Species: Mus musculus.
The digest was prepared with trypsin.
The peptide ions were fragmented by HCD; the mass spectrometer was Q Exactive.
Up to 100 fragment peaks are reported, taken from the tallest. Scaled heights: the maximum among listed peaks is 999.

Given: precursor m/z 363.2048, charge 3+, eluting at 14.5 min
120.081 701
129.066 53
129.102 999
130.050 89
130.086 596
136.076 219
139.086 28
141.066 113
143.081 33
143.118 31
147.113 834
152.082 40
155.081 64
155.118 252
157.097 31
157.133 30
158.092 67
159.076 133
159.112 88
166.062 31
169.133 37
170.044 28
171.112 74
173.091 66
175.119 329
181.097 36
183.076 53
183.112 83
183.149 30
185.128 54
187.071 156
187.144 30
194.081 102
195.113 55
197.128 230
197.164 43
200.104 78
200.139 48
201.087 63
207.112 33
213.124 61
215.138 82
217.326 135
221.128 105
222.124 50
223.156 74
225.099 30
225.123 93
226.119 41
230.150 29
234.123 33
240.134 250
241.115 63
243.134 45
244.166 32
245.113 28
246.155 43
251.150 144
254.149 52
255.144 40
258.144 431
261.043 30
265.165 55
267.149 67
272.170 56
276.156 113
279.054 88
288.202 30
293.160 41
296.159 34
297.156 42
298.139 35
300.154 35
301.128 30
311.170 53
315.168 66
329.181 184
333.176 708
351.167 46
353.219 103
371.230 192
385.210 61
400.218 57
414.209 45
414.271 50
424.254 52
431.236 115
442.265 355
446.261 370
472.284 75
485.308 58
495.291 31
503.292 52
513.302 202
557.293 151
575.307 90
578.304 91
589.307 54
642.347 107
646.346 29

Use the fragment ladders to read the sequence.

The 3+ precursor at m/z 363.2048 corresponds to a neutral mass of 1086.593 Da.

The y ladder begins at 19.018 (water plus a proton) and is read from the C-terminus:
y1 147.113: +128.095 = K
y2 276.156: +129.043 = E
y3 333.176: +57.020 = G
y4 446.261: +113.085 = L/I
y5 575.307: +129.046 = E
y6 646.346: +71.039 = A
MH+ exceeds the last y ion by 441.25, corresponding to residues left unassigned

b ions read from the N-terminal end; the starting point is a proton (1.007):
b2 258.144: +257.137 = a gap (could be E + K, or R + T, in either order)
b3 371.230: +113.086 = L/I
b4 442.265: +71.035 = A
b5 513.302: +71.037 = A
b6 642.347: +129.045 = E

Sequence with mass gaps: <257.137>LAAELGEK. Any L could be I.

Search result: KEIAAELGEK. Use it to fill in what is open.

The gap of 257.137 is KE, calculated 257.138.
Total: 1086.592 Da calculated, 1086.593 Da from the precursor.

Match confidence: 99%
Peak annotations: 129.102 [y1-H2O]; 147.113 [y1]; 333.176 [y3]; 130.086 [y1-NH3]; 258.144 [b2]; 446.261 [y4]; 442.265 [b4]; 240.134 [b2-H2O]; 513.302 [b5]; 371.230 [b3]; 187.071 [int(GE)]; 557.293 [y5-H2O]; 159.076 [int(GE-CO)]; 276.156 [y2]; 642.347 [b6]; 353.219 [b3-H2O]; 225.123 [int(EI-H2O)]; 575.307 [y5]; 215.138 [int(EI-CO)]; 171.112 [int(LG)]; 173.091 [int(AE-CO)]; 315.168 [y3-H2O]; 241.115 [b2-NH3]; 201.087 [int(AE)]; 385.210 [int(EIAA)]; 213.124 [b4-NH3++]; 485.308 [a5]; 185.128 [int(IA)]; 183.076 [int(AE-H2O)]; 424.254 [b4-H2O]; 414.271 [a4]; 243.134 [int(EI)]; 300.154 [int(ELG)]; 143.081 [int(AA)]; 495.291 [b5-H2O]; 143.118 [int(LG-CO)]; 157.133 [int(IA-CO)]; 230.150 [a2]; 646.346 [y6]